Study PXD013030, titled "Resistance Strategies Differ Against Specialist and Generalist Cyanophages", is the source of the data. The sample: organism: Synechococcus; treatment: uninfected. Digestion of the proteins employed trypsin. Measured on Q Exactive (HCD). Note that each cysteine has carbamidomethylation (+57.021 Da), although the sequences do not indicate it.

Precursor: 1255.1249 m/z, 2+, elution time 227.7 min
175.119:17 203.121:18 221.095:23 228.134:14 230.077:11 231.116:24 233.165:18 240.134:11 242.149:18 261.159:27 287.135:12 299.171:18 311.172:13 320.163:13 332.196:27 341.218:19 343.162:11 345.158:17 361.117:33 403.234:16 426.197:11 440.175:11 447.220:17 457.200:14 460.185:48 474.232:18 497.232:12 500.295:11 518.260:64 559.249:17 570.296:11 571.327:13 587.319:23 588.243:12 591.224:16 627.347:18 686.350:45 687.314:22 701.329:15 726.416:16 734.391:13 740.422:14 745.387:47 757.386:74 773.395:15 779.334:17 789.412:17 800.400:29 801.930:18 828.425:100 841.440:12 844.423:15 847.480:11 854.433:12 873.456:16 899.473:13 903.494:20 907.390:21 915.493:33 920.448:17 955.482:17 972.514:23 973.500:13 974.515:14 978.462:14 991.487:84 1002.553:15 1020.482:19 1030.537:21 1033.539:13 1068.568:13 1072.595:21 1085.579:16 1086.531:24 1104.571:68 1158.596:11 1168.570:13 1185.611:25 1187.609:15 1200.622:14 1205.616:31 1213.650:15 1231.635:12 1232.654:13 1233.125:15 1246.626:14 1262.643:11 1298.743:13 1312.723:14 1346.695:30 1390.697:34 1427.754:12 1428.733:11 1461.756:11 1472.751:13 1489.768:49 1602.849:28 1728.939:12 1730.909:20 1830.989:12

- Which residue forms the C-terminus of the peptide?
  A (alanine).

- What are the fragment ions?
  y2 (221.095) | y3 (320.163) | y8 (779.334) | y10 (1020.482) | b2 (261.159) | b3 (332.196) | b4 (403.234) | b5 (518.260) | b7 (686.350) | b8 (757.386) | b9 (828.425) | b10 (991.487) | b11 (1104.571) | b12 (1205.616) | b13 (1262.643) | b14 (1390.697) | b15 (1489.768) | b16 (1602.849) | b17 (1730.909) | b12-H2O (1187.609) | b15-NH3 (1472.751) | a2 (233.165) | internal-DGG (230.077) | internal-PAA (240.134) | internal-TGQ (287.135) | internal-PAAA (311.172) | internal-QVL (341.218) | internal-QVD (343.162) | internal-GGMV (345.158) | internal-DGGM (361.117) | internal-PAAAY (474.232) | internal-PAAAYI (587.319)

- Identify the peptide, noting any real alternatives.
  - FLAADPAAAYITGQVLQVDGGMVMA [0.99]